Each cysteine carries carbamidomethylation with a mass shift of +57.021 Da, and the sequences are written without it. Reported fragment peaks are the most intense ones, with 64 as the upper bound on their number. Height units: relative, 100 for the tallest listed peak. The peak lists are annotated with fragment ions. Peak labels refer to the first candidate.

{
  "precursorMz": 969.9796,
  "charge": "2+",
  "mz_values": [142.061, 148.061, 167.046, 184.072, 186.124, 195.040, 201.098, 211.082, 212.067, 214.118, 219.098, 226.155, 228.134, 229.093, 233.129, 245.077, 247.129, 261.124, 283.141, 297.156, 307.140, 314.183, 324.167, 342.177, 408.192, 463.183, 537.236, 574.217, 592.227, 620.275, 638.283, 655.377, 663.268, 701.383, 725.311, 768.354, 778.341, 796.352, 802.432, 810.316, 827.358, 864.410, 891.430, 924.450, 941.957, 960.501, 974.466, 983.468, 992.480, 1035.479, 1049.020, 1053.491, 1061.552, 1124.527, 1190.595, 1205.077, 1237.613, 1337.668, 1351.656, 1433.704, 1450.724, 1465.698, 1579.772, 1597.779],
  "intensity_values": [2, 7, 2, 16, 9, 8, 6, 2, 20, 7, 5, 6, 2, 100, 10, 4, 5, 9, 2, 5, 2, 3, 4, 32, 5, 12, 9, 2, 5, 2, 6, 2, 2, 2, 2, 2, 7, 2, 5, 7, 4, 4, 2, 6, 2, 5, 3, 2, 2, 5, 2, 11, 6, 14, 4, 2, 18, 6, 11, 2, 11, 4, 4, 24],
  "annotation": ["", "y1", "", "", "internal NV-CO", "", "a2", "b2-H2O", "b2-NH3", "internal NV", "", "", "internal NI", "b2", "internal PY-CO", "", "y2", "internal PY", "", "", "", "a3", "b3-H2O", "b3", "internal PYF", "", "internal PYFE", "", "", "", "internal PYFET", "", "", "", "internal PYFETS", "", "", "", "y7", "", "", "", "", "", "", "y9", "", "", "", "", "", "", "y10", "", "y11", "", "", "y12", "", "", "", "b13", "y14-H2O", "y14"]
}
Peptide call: NNIPYFETSAKEAINVE, probability 99%
Modified residues: none | Elemental formula: C86H131N21O30 | Precursor error: +3.9 ppm | Share of listed intensity explained: 60% | Source protein: Ras-related protein Rab-7a (Rab7a, P51150) | Protein's organism: Mus musculus | Order taken from the database: P4-Y5, S9-A10, K11-A13, I14-N15

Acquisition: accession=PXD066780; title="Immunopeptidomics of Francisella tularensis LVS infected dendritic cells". These are peptides measured without any protease digest. The instrument was Q Exactive.